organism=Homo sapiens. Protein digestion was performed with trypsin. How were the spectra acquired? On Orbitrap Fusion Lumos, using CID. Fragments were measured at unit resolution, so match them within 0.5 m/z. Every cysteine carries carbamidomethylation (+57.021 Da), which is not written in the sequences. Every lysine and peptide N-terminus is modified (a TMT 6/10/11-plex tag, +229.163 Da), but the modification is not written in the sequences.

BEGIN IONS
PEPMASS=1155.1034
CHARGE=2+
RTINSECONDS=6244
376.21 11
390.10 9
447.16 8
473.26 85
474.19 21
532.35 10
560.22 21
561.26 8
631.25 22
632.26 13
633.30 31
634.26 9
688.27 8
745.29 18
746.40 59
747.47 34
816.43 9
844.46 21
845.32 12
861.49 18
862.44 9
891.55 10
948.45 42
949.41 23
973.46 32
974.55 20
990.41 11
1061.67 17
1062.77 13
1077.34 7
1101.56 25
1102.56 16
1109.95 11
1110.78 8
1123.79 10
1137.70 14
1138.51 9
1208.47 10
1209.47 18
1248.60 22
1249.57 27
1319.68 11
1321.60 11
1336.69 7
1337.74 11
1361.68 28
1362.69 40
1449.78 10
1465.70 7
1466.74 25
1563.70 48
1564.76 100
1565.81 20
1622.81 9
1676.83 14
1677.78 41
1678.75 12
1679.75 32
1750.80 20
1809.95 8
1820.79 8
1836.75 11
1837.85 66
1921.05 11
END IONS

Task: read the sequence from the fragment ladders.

The neutral mass is 2308.192 Da for the 2+ precursor at m/z 1155.1034.

y series, C-terminal end first, starting from the mass of water plus a proton (19.018):
y1 376.21: +357.19 = K(+229.16)
y2 473.26: +97.05 = P
y3 633.30: +160.04 = C(+57.02)
y4 746.40: +113.10 = L/I
y5 861.49: +115.09 = D
y6 948.45: +86.96 = S
y7 1061.67: +113.22 = L/I
y8 1208.47: +146.80 = F
y9 1336.69: +128.22 = Q
y10 1465.70: +129.01 = E
y11 1564.76: +99.06 = V
Delta mass, final y ion to intact peptide (MH+): 744.44 = residues not identified by this step

b series, reading in from the N-terminus, initial value a proton (1.007):
b1 390.10: +389.09 = C(+57.02) with the terminal +229.16
b2 447.16: +57.06 = G
b3 560.22: +113.06 = L/I
b4 631.25: +71.03 = A
b5 688.27: +57.02 = G
b6 745.29: +57.02 = G
b7 844.46: +99.17 = V
b8 973.46: +129.00 = E
b9 1101.56: +128.10 = Q
b10 1248.60: +147.04 = F
b11 1361.68: +113.08 = L/I
b13 1563.70: +202.02 = a gap (could be A + M, or D + S, or T + T, in either order)
b14 1676.83: +113.13 = L/I
b15 1836.75: +159.92 = C(+57.02)
Last b ion to whole peptide (MH+, less water): 454.44 = a gap (could be K(+229.16) + P, in either order)

The spectrum matches CGLAGGVEQFISDICPK, whose calculated mass is 2308.196 Da. Telling L from I takes more than these masses.

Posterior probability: 99%
Fragment annotation: [(1564.76, "y11"), (473.26, "y2"), (746.40, "y4"), (1563.70, "b13"), (948.45, "y6"), (747.47, "y4 iso1"), (973.46, "b8"), (633.30, "y3"), (1361.68, "b11"), (1101.56, "b9"), (949.41, "y6 iso1"), (631.25, "b4"), (1248.60, "b10"), (474.19, "y2 iso1"), (560.22, "b3"), (844.46, "b7"), (974.55, "b8 iso1"), (1565.81, "y11 iso1"), (745.29, "b6"), (861.49, "y5"), (1061.67, "y7"), (1102.56, "b9 iso1"), (1676.83, "b14"), (1062.77, "y7 iso1"), (845.32, "b7 iso1"), (376.21, "y1"), (1319.68, "y9-17"), (1836.75, "b15"), (1208.47, "y8"), (532.35, "a3"), (862.44, "y5 iso1"), (634.26, "y3 iso1"), (816.43, "a7"), (390.10, "b1"), (688.27, "b5"), (447.16, "b2"), (561.26, "b3 iso1"), (1465.70, "y10"), (1336.69, "y9")]